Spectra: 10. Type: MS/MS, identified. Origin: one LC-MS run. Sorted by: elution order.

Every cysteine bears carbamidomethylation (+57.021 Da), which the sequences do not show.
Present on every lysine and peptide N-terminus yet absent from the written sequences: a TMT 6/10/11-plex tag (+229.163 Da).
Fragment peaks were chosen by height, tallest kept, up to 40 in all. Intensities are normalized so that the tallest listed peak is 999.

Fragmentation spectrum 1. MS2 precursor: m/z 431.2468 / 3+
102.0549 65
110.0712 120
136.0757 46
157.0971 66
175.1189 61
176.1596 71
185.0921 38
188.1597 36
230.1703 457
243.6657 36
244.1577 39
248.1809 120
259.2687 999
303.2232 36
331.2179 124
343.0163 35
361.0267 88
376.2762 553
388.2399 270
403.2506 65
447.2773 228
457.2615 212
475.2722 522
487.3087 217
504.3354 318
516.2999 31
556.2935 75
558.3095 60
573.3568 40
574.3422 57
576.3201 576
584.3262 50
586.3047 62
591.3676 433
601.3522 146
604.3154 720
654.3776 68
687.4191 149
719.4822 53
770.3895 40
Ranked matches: {"TGSEPSQK": "99%"}
Peak assignments: 102.0549 (imm E) | 157.0971 (int. PS-CO) | 185.0921 (int. PS) | 230.1703 (whole tag) | 244.1577 (y2-NH3²⁺) | 303.2232 (a1) | 331.2179 (b1) | 376.2762 (y1) | 388.2399 (b2) | 447.2773 (a3) | 457.2615 (b3-H2O) | 475.2722 (b3) | 487.3087 (y2-NH3) | 504.3354 (y2) | 573.3568 (y3-H2O) | 574.3422 (y3-NH3) | 576.3201 (a4) | 586.3047 (b4-H2O) | 591.3676 (y3) | 604.3154 (b4) | 770.3895 (b6-H2O)

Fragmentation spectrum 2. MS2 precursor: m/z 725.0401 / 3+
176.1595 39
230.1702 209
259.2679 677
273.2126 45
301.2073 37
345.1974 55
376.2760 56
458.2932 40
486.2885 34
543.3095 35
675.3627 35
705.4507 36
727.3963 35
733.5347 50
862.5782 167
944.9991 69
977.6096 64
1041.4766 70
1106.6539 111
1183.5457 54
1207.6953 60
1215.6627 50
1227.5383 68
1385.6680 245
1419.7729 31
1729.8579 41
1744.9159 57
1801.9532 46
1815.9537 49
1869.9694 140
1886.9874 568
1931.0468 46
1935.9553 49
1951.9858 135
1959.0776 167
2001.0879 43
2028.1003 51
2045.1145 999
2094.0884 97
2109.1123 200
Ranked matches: {"AGQGM(+15.99)EM(+15.99)TEDEKK": "90%"}
Peak assignments: 230.1702 (whole tag) | 273.2126 (a1) | 301.2073 (b1) | 376.2760 (y1) | 458.2932 (a3) | 486.2885 (b3) | 543.3095 (b4) | 733.5347 (y2) | 862.5782 (y3) | 977.6096 (y4) | 1106.6539 (y5) | 1207.6953 (y6) | 1419.7729 (y8-CH4SO)

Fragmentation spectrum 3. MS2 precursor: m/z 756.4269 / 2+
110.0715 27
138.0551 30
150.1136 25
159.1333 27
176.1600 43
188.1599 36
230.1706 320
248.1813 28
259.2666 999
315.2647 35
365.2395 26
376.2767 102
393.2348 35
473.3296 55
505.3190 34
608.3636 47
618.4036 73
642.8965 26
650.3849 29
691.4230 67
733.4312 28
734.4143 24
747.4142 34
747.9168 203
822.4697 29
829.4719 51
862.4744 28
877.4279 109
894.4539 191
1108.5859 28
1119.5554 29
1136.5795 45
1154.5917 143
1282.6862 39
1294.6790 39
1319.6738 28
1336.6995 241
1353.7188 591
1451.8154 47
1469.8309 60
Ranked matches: {"YTREDIEK": "99%"}
Peak assignments: 230.1706 (whole tag) | 365.2395 (a1) | 376.2767 (y1) | 393.2348 (b1) | 505.3190 (y2) | 618.4036 (y3) | 650.3849 (b3) | 733.4312 (y4) | 747.9168 (parent-NH3²⁺) | 862.4744 (y5) | 877.4279 (b5-NH3) | 894.4539 (b5) | 1108.5859 (a7) | 1119.5554 (b7-NH3) | 1136.5795 (b7)

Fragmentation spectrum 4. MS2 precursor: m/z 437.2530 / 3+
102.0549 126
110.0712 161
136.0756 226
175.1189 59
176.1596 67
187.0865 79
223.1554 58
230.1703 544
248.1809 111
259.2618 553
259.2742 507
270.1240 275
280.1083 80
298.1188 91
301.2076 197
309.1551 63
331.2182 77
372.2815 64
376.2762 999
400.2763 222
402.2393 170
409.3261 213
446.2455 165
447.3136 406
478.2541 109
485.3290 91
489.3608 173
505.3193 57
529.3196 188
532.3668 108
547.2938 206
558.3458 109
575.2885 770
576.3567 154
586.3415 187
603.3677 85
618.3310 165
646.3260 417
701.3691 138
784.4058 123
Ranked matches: {"TM(+15.99)VDELK": "95%"}
Peak assignments: 102.0549 (imm E) | 230.1703 (whole tag) | 331.2182 (b1) | 376.2762 (y1) | 478.2541 (b2) | 489.3608 (y2)

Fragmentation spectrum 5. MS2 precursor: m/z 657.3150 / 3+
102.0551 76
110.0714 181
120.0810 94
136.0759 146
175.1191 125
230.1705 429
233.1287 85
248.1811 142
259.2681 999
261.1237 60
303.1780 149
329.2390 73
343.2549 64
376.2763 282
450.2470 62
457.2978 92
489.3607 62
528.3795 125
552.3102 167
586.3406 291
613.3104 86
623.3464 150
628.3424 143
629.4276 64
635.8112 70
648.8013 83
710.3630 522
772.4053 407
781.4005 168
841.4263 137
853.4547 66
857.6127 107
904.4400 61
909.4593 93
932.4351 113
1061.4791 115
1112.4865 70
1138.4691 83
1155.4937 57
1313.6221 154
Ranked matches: {"LNEADCEQAPYFQR": "99%"}
Peak assignments: 102.0551 (imm E) | 120.0810 (imm F) | 136.0759 (imm Y) | 175.1191 (y1) | 230.1705 (whole tag) | 303.1780 (y2) | 343.2549 (b1) | 450.2470 (y3) | 457.2978 (b2) | 586.3406 (b3) | 613.3104 (y4) | 710.3630 (y5) | 772.4053 (b5) | 781.4005 (y6) | 904.4400 (a6) | 909.4593 (y7) | 932.4351 (b6) | 1061.4791 (b7)

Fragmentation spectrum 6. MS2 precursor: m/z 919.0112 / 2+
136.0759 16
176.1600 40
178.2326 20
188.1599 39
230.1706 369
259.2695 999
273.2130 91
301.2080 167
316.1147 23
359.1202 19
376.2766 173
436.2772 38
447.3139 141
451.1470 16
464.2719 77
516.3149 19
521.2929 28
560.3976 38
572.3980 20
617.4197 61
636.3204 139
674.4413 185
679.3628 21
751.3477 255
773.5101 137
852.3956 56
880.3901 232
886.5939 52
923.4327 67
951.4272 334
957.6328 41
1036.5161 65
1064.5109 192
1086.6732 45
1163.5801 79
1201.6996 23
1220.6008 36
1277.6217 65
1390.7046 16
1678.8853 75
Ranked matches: {"AYGDDEAIVGGIAK": "99%"}
Peak assignments: 136.0759 (imm Y) | 230.1706 (whole tag) | 273.2130 (a1) | 301.2080 (b1) | 316.1147 (int. DEA) | 376.2766 (y1) | 436.2772 (a2) | 447.3139 (y2) | 451.1470 (int. YGDD) | 464.2719 (b2) | 521.2929 (b3) | 560.3976 (y3) | 617.4197 (y4) | 636.3204 (b4) | 674.4413 (y5) | 751.3477 (b5) | 773.5101 (y6) | 852.3956 (a6) | 880.3901 (b6) | 886.5939 (y7) | 923.4327 (a7) | 951.4272 (b7) | 957.6328 (y8) | 1036.5161 (a8) | 1064.5109 (b8) | 1086.6732 (y9) | 1163.5801 (b9) | 1201.6996 (y10) | 1220.6008 (b10) | 1277.6217 (b11) | 1390.7046 (b12)

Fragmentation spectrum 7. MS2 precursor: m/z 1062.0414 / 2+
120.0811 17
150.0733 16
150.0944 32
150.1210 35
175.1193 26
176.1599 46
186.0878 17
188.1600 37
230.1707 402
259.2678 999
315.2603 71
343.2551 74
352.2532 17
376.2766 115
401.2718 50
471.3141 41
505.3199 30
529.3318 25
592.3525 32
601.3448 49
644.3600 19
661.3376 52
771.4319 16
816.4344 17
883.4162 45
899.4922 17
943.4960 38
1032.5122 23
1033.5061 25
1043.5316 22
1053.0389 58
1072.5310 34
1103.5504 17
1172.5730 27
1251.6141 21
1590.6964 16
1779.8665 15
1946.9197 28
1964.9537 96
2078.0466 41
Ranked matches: {"AGSTDISNWDDINEK": "90%"}
Peak assignments: 230.1707 (whole tag) | 376.2766 (y1) | 505.3199 (y2) | 601.3448 (y3-H2O) | 661.3376 (b5) | 883.4162 (y13²⁺) | 1053.0389 (parent-H2O²⁺)

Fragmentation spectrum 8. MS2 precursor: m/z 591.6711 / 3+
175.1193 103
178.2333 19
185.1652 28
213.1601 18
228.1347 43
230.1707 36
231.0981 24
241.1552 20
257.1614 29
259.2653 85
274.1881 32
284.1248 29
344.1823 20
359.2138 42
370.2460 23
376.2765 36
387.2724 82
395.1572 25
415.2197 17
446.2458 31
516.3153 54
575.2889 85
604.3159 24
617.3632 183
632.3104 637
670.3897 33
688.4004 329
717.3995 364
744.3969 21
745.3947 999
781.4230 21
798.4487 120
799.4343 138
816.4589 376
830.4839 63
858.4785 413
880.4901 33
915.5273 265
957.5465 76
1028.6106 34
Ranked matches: {"ESEGLIVQATELVR": "99%"}
Peak assignments: 175.1193 (y1) | 185.1652 (int. IV-CO) | 213.1601 (int. IV) | 228.1347 (int. VQ) | 230.1707 (whole tag) | 231.0981 (int. TE) | 257.1614 (y2-NH3) | 274.1881 (y2) | 344.1823 (int. TEL) | 359.2138 (b1) | 370.2460 (y3-NH3) | 387.2724 (y3) | 415.2197 (int. ATEL) | 446.2458 (b2) | 516.3153 (y4) | 575.2889 (b3) | 604.3159 (a4) | 617.3632 (y5) | 632.3104 (b4) | 670.3897 (y6-H2O) | 688.4004 (y6) | 717.3995 (a5) | 745.3947 (b5) | 798.4487 (y7-H2O) | 799.4343 (y7-NH3) | 816.4589 (y7) | 830.4839 (a6) | 858.4785 (b6) | 915.5273 (y8) | 957.5465 (b7) | 1028.6106 (y9)

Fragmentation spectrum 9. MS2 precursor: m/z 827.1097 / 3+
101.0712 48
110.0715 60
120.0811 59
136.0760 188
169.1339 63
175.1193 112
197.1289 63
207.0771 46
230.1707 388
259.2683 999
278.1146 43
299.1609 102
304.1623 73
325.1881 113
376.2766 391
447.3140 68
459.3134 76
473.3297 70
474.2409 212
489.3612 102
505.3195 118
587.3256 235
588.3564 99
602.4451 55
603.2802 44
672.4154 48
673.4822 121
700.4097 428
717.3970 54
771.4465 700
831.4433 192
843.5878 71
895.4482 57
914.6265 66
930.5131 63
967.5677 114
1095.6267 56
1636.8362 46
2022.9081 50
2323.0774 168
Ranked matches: {"EDLIAPVQYNLVNEM(+15.99)EK": "99%"}
Peak assignments: 101.0712 (imm Q) | 136.0760 (imm Y) | 169.1339 (int. PV-CO) | 197.1289 (int. PV) | 230.1707 (whole tag) | 278.1146 (int. YN) | 325.1881 (int. PVQ) | 376.2766 (y1) | 474.2409 (b2) | 505.3195 (y2) | 587.3256 (b3) | 588.3564 (y3-CH4SO) | 672.4154 (a4) | 700.4097 (b4) | 717.3970 (y4-CH4SO) | 771.4465 (b5) | 831.4433 (y5-CH4SO) | 895.4482 (y5) | 930.5131 (y6-CH4SO) | 967.5677 (b7) | 1095.6267 (b8)

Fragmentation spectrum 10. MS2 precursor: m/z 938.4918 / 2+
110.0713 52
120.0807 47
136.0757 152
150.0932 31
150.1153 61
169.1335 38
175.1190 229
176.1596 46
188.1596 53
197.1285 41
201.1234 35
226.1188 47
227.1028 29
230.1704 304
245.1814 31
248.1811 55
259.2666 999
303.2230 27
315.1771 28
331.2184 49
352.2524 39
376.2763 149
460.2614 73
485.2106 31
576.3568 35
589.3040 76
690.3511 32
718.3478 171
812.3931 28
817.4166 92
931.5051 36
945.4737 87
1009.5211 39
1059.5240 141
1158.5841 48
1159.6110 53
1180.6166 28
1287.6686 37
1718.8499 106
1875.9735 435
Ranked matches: {"TEEEVQNVMAILDR": "99%"}
Peak assignments: 175.1190 (y1) | 230.1704 (whole tag) | 303.2230 (a1) | 331.2184 (b1) | 460.2614 (b2) | 589.3040 (b3) | 690.3511 (a4) | 718.3478 (b4) | 817.4166 (b5) | 931.5051 (y8) | 945.4737 (b6) | 1059.5240 (b7) | 1158.5841 (b8) | 1287.6686 (y11) | 1875.9735 (parent)

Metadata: Sampled organism(s): Bacillus subtilis PY79. Sample details: strain: PY79; material: mature spores; extract: high pH reversed-phase peptide fraction; fraction: 2. The digest was prepared with trypsin. The peptides were measured on Orbitrap Fusion.